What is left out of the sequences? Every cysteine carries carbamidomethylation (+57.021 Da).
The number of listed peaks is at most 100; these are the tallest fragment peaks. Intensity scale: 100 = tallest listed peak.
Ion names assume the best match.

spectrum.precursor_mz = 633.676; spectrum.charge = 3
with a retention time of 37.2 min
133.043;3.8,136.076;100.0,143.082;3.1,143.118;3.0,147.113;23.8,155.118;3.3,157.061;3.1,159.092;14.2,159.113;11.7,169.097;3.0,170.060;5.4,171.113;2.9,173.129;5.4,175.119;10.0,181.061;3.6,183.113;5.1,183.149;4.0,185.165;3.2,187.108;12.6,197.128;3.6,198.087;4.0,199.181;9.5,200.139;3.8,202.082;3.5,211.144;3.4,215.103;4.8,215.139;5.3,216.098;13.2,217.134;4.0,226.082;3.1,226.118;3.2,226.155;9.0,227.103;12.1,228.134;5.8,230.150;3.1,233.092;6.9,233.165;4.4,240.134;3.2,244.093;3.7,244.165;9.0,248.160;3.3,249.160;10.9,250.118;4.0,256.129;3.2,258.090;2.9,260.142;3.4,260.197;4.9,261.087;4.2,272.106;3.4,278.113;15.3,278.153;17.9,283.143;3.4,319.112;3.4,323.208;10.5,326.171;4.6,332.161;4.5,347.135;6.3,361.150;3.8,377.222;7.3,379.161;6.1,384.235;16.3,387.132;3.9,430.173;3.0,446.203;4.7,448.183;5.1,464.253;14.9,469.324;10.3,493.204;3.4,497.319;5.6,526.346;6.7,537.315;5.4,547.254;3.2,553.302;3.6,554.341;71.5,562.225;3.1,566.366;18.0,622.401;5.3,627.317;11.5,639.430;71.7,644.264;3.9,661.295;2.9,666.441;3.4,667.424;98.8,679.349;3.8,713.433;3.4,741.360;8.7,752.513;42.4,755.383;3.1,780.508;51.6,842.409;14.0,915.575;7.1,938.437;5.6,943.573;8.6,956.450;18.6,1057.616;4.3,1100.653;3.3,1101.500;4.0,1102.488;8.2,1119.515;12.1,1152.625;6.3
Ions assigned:
Imm-Y 136.08
internal IG-28 143.12
y1 147.11
internal SV-28 159.11
internal SV-18 169.10
internal IG 171.11
internal SV 187.11
internal NT-18 198.09
internal IN-28 200.14
internal NT 216.10
internal IN 228.13
internal YN-28 250.12
y2-18 260.14
internal YN 278.11
y2 278.15
internal YNT-18 361.15
y3 377.22
internal YNT 379.16
b3 384.24
y4 464.25
a4 469.32
internal YNTN 493.20
b4 497.32
a5 526.35
b5-17 537.32
b5 554.34
y5 627.32
a6 639.43
b6 667.42
y6 741.36
a7 752.51
b7 780.51
y7 842.41
a8 915.58
y8-18 938.44
b8 943.57
y8 956.45
b9 1057.62
y9-18 1101.50
y9-17 1102.49
y9 1119.52
Leading candidate: RINIGIIYNTNYSVMK 99%
Elemental formula: C85H139N23O24S | Calculated monoisotopic mass: 1898.0084 Da | Intensity explained: 71% | Bond coverage: 13 of 15 | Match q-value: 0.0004 | From protein: DnaJ homolog subfamily C member 16 (PF3D7_1108700, Q8IIR6) | Species: Plasmodium falciparum | Observed mass: 1898.006 Da | Order not shown by the fragments: R1-N3

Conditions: Species of origin: Plasmodium falciparum 3D7. Sample details: strain: 3D7; genotype: PfMed31 HA-tagged; treatment: bait: PfMed31-HA. Protease: trypsin. Acquisition was done on Q Exactive.